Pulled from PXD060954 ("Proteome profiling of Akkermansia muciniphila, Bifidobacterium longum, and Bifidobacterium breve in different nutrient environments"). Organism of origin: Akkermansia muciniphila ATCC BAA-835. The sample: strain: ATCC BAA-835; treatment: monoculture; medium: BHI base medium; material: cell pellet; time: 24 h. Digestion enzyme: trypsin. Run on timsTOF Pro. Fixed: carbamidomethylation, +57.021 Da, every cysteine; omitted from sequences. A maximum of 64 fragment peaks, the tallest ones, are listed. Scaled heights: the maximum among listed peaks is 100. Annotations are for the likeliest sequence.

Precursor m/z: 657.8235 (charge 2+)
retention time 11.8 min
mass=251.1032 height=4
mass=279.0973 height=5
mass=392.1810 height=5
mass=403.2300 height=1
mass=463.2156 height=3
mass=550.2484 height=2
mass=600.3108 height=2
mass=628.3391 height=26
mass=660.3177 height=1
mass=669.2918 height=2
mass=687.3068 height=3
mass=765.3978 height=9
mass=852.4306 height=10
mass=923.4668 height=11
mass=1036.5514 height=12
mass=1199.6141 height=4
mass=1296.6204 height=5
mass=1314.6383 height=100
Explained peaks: 403.2300 y3 | 628.3391 y5 | 765.3978 y6 | 852.4306 y7 | 923.4668 y8 | 1036.5514 y9 | 1199.6141 y10 | 600.3108 y10++ | 279.0973 b2 | 392.1810 b3 | 463.2156 b4 | 550.2484 b5 | 687.3068 b6 | 669.2918 b6-H2O | 251.1032 a2 | 1314.6383 precursor
Likeliest peptide: DYLASHPQVER 0.99
Calculated mass: 1313.6364 Da; Bonds covered: 7 of 10; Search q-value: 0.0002; Protein's organism: Akkermansia muciniphila; Neutral mass: 1313.632 Da; Stretches of unproven order: P7-Q8, V9-R11